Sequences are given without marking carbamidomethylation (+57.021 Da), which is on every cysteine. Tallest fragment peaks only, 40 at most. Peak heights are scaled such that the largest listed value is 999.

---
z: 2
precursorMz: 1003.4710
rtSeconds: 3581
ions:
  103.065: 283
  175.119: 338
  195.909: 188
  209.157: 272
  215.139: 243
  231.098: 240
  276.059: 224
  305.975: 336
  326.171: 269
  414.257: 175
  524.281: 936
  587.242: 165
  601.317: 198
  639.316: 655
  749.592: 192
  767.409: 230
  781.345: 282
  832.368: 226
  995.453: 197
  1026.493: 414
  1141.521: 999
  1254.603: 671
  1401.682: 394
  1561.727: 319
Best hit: LTETCFLDCVKDFTTR
Est. probability: 0.99
Elemental formula: C86H136N22O29S2
Mass error: -0.5 ppm
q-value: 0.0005
Source protein: Mitochondrial import inner membrane translocase subunit Tim9 (TIMM9, Q9Y5J7)
Residues: 24-39
Taxon: Homo sapiens
Neutral mass: 2004.927 Da
Order not shown by the fragments: L1-T2, E3-T4, C9-V10, F13-T15
Annotation: 175.119 (y(1)), 215.139 (b(2)), 231.098 (TE internal), 326.171 (b(3)-18), 524.281 (y(4)), 587.242 (b(5)-18), 639.316 (y(5)), 767.409 (y(6)), 781.345 (y(12)^2), 1026.493 (y(8)), 1141.521 (y(9)), 1254.603 (y(10)), 1401.682 (y(11)), 1561.727 (y(12))

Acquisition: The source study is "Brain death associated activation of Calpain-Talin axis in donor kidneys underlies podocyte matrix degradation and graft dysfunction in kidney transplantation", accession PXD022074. The sample derives from Homo sapiens. Experimental condition: run type: fraction series; material: kidney cortex biopsy, pooled; fraction: gel slice 24. Peptides were produced with trypsin as the protease. The instrument was Q Exactive HF.